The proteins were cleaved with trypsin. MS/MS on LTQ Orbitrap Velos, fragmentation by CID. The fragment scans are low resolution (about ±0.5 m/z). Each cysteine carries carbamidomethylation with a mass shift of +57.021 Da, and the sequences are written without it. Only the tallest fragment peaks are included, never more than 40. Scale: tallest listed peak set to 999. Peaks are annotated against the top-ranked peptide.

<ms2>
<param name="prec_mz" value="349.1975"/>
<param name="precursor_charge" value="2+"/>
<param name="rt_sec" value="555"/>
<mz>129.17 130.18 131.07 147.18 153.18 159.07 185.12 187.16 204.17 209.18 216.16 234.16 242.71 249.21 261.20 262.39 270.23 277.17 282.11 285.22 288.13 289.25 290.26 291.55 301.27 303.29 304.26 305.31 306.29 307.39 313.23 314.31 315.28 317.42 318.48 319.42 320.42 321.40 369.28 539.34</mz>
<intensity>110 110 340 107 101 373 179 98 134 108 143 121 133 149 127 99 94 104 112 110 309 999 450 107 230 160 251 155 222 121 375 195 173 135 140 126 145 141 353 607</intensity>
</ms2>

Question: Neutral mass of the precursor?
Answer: That works out to 696.380 Da: (m/z − 1.00728) × 2.

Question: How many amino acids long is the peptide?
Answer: Length: 7 residues.

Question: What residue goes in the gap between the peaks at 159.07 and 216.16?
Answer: Gap of 57.09 observed, consistent with residue mass 57.02 for glycine (G).

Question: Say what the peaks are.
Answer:
m/z 185.12: y1
m/z 282.11: y2
m/z 369.28: y3
m/z 539.34: y5
m/z 270.23: y5++
m/z 159.07: b2
m/z 216.16: b3
m/z 131.07: a2

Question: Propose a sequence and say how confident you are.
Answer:
1. SAGLSPR(+10.01), probability 99%

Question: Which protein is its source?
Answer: Uncharacterized protein YGR237C (YGR237C, P50089), residues 708 to 714.

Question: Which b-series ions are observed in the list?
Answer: b2 and b3.